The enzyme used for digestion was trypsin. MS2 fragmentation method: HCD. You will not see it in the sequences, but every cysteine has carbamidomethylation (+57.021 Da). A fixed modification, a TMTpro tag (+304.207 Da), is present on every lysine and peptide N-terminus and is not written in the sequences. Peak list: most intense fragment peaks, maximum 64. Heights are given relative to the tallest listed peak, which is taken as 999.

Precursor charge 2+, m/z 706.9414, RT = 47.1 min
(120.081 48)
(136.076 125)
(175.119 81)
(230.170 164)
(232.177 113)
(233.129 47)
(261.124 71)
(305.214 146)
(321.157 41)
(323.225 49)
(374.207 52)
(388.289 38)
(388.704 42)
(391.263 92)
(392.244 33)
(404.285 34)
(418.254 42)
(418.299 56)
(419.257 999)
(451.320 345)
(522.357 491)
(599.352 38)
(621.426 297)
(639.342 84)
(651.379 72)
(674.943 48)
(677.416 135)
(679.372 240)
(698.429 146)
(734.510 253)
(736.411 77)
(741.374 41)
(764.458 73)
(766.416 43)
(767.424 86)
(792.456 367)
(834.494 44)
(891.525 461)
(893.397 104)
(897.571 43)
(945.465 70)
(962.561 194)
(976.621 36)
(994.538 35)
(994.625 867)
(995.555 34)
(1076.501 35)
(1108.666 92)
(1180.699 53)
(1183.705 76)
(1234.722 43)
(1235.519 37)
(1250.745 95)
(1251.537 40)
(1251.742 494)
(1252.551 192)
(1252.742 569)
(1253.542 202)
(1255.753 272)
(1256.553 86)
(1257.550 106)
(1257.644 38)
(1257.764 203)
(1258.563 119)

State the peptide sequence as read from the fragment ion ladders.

At charge 2+, a precursor m/z of 706.9414 gives a neutral mass of 1411.868 Da.

With water plus a proton (19.018) as the starting point, the y ladder from the C-terminus reads:
y1 451.320: +432.302 = K(+304.21)
y2 522.357: +71.037 = A
y3 621.426: +99.069 = V
y4 734.510: +113.084 = L/I
y5 897.571: +163.061 = Y
y6 994.625: +97.054 = P
Gap between the last y ion and the whole peptide (MH+): 418.25 = N with the terminal +304.21

From a start of one proton (1.007), the b ions read from the N-terminal end:
b1 419.257: +418.250 = N with the terminal +304.21
b3 679.372: +260.115 = maybe L/I + M(+15.99), or P + Y; order not shown
b4 792.456: +113.084 = L/I
b5 891.525: +99.069 = V
b6 962.561: +71.036 = A
Gap from the last b ion to MH+ - H2O: 432.30 = K(+304.21)

Answer: the peptide is NPYLVAK, with calculated mass 1411.868 Da. Note that the steps do not separate L from I.

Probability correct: 99%
Assignments: b1 at 419.257, y6 at 994.625, y2 at 522.357, b5 at 891.525, b4 at 792.456, y1 at 451.320, y3 at 621.426, y4 at 734.510, b3 at 679.372, b6 at 962.561, tag ion at 305.214, p-NH3²⁺ at 698.429, immonium Y at 136.076, a1 at 391.263, a4 at 764.458, a3 at 651.379, int PY at 261.124, int PYL at 374.207, int PY-CO at 233.129, y5 at 897.571